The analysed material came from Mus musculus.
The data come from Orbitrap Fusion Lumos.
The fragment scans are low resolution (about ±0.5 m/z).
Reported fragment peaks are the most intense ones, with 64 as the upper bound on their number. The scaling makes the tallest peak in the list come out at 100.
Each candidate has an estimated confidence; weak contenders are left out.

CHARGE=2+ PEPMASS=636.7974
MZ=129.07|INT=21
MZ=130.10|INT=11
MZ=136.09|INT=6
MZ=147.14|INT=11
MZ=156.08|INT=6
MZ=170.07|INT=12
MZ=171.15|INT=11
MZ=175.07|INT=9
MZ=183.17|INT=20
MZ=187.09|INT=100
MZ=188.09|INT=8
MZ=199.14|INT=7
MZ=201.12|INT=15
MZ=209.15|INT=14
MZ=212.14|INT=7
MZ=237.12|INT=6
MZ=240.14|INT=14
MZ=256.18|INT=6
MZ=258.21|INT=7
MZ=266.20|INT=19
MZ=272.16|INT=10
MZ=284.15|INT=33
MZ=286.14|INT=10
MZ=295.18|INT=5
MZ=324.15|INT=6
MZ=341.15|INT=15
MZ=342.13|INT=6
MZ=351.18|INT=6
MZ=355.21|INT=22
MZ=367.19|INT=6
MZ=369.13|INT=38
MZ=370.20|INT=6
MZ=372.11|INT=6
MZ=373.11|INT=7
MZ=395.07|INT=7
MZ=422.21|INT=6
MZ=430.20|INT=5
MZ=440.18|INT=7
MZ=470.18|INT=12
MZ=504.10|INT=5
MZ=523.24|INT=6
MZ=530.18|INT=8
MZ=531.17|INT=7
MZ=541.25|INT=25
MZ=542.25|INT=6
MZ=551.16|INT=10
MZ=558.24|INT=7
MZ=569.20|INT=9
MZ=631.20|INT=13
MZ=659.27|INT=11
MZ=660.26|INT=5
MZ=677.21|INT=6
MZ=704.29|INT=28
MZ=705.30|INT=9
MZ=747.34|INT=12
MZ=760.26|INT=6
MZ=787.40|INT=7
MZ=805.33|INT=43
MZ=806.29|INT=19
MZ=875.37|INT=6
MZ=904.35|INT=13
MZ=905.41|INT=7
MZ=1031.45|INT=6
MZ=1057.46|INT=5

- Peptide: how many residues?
  Length: 12 residues.

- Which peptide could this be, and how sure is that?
  [Ammonia-loss]-QAGEVTYADAHK
Confidence: 0.99
Also possible: nothing close

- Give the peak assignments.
  - y_1-H2O, 129.07
- imm(Y), 136.09
- y_1, 147.14
- b_2, 183.17
- a_3, 212.14
- b_3, 240.14
- y_2-H2O, 266.20
- y_2, 284.15
- a_4, 341.15
- b_4-H2O, 351.18
- y_3, 355.21
- b_4, 369.13
- b_4 isotope, 370.20
- a_5, 440.18
- y_4, 470.18
- y_5-H2O, 523.24
- y_5, 541.25
- y_5 isotope, 542.25
- b_6-H2O, 551.16
- b_6, 569.20
- y_6, 704.29
- y_6 isotope, 705.30
- y_7-H2O, 787.40
- y_7, 805.33
- y_7 isotope, 806.29
- y_8, 904.35
- y_8 isotope, 905.41

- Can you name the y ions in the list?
  y1, y2, y3, y4, y5, y6, y7 and y8.

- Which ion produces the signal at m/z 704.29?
  m/z 704.29, ion y_6, the last 6 residues (YADAHK), charge 1+.